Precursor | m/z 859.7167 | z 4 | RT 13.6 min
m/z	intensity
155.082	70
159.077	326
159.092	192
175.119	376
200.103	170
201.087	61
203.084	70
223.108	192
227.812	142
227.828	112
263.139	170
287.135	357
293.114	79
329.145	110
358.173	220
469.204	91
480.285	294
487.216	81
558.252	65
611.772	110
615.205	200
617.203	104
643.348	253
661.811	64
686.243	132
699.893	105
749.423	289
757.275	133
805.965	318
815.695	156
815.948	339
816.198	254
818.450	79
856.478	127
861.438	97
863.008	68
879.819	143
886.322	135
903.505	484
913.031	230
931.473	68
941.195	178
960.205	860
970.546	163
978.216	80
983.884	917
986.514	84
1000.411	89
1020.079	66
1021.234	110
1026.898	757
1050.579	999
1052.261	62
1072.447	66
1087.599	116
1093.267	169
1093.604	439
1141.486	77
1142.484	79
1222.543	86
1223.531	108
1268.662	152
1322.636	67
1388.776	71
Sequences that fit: {"SAQAEAGIAALREEVDTLIVIPNDRLLSISDR": 0.99}
Elemental formula: C147H251N43O51 | Bond coverage: 19 of 31 | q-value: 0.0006 | Neutral mass: 3434.838 Da | Residues the ladder does not order: S1-A2, A10-L11, R12-E13, T17-L18, P22-D24, R25-D31
Ions assigned: 159.077 b2 | 175.119 y1 | 200.103 internal AQ | 201.087 internal AE | 287.135 b3 | 329.145 internal QAE | 358.173 b4 | 469.204 b5-H2O | 480.285 y8²⁺ | 487.216 b5 | 558.252 b6 | 643.348 y11²⁺ | 699.893 y12²⁺ | 749.423 y13²⁺ | 805.965 y14²⁺ | 818.450 y21³⁺ | 879.819 y23³⁺ | 903.505 y24³⁺ | 913.031 y16²⁺ | 941.195 y25³⁺ | 960.205 y26³⁺ | 970.546 y17²⁺ | 983.884 y27³⁺ | 1020.079 y18²⁺ | 1026.898 y28³⁺ | 1050.579 y29³⁺ | 1093.267 y30³⁺ | 1093.604 y30³⁺ isotope | 1268.662 b13

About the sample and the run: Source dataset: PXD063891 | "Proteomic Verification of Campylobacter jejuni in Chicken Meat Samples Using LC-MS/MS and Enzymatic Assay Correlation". Bacterial colonies isolated from retail chicken meat, screened with a chromogenic hippuricase assay for Campylobacter jejuni, were analysed by shotgun proteomics to verify species identity. Isolates with both positive and negative enzymatic results were included. Conditions of this sample: material: bacterial colonies isolated from retail chicken meat; medium: selective agar, microaerobic, 37 °C; extract: whole-cell lysate, in-gel trypsin digest. Digested with trypsin. Run on Orbitrap Exploris 240.